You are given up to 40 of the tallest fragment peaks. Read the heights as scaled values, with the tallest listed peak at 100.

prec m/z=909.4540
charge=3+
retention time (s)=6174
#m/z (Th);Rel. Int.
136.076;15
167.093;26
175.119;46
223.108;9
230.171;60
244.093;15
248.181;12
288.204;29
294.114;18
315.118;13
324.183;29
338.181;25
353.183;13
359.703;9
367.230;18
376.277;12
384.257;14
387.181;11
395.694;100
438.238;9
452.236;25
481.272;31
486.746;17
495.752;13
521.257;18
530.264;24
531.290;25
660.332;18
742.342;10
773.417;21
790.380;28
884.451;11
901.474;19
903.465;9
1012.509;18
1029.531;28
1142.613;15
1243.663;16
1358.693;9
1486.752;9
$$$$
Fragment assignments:
136.076,Imm-Y
175.119,y1
230.171,cleaved tag
244.093,QD internal
288.204,y2
338.181,b3 2+
367.230,b1
387.181,b4-NH3 2+
395.694,b4 2+
452.236,b5 2+
481.272,b2
486.746,b6-H2O 2+
495.752,b6 2+
530.264,b7-H2O 2+
531.290,y4
660.332,y5
742.342,b10 2+
773.417,y6
790.380,b4
884.451,y7-NH3
901.474,y7
903.465,b5
1012.509,y8-NH3
1029.531,y8
1142.613,y9
1243.663,y10
1358.693,y11
1486.752,y12
Suggested sequence: (tmt)-HNH(cam)DLSSYQDTIQQLENELR
Conf.: 0.90
Modified residues: a TMT 6/10/11-plex tag on the N-terminus and carbamidomethylation on H3
Chemical formula: C112[13C]4H181N34[15N]O41
Theoretical neutral mass: 2725.3259 Da
Backbone bonds with an ion: 17 of 19
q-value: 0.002
Taxon: Mus musculus
Observed mass: 2725.340 Da

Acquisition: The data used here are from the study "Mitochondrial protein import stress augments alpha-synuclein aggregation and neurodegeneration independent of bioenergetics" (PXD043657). Material from Mus musculus was analysed. Experimental condition: material: spinal cord, Triton X-100 insoluble fraction; extract: 0.5% Triton X-100 insoluble fraction. The peptides result from digestion with trypsin. Run on Orbitrap Fusion Lumos.